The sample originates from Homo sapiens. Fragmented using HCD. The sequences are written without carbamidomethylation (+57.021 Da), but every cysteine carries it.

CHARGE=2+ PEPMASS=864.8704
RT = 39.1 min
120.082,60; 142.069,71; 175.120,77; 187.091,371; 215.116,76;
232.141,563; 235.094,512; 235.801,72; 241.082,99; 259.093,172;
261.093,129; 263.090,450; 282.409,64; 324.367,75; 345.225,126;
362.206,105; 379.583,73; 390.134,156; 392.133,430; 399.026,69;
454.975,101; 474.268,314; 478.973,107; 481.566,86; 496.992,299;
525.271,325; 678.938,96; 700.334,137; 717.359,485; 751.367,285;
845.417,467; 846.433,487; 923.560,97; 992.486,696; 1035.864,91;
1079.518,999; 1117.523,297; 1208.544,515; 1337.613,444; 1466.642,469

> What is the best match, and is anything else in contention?
MMEEESFQNEEIGR
Est. probability: 0.99
Next best: none in contention

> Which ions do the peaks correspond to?
120.082 = F immonium; 175.120 = y1; 215.116 = y2-NH3; 232.141 = y2; 235.094 = a2; 241.082 = int(EE-H2O); 259.093 = int(EE); 261.093 = int(ME); 263.090 = b2; 345.225 = y3; 390.134 = int(MEE); 392.133 = b3; 474.268 = y4; 700.334 = y6-NH3; 717.359 = y6; 845.417 = y7; 992.486 = y8; 1079.518 = y9; 1208.544 = y10; 1337.613 = y11; 1466.642 = y12